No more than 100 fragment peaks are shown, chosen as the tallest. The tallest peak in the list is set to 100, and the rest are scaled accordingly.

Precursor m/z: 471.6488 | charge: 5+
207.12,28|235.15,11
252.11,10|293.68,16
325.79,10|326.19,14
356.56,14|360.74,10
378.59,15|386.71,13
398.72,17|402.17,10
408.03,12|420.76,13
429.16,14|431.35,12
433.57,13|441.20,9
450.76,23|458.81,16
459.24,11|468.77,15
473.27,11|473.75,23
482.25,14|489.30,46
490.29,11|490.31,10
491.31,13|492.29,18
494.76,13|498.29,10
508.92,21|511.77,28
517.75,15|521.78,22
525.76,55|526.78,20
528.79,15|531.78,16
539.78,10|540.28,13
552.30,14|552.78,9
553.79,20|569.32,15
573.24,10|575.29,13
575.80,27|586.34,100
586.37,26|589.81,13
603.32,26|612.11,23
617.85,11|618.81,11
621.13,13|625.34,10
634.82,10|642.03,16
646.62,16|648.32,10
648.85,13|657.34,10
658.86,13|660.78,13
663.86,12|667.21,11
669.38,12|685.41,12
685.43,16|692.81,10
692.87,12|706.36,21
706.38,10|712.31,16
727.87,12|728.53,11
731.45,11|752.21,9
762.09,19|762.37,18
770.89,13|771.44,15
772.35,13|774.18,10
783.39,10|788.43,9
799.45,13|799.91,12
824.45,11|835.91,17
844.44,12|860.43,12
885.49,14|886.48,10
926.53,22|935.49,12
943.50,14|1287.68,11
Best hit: SFNHVTRAHVYVEEVPWKR
Assignment confidence: confident
Modifications: none; Molecular formula: C108H160N32O28; Mass error: -0.2 ppm; Intensity explained: 29%; Cleavages seen: 9 of 18; Protein match: Uricase (Uox, P25688); Protein positions: 101-119; Residues the ladder does not order: S1-V5, T6-H9, W17-R19
Fragment assignments:
ion	m/z
y4	586.34
b9^2	525.76
y3	489.30
a2	207.12
y9^2	603.32
y8^2	521.78
b12^2	706.36
b13-17^2	762.37
y6-18^2	398.72
y4^2	293.68
y4-17	569.32
y7	943.50
y14^2	885.49
b13^2	770.89
b10^2	575.29
y5	685.41
y10-17	1287.68
b11-17^2	648.32

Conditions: Species of origin: Mus musculus. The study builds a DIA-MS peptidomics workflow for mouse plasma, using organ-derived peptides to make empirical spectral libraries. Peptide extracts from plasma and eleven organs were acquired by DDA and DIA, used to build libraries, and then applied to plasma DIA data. Recorded for this sample: material: liver; extract: endogenous peptide extract. Peptides analyzed as is, no protease digest. Acquired on timsTOF HT.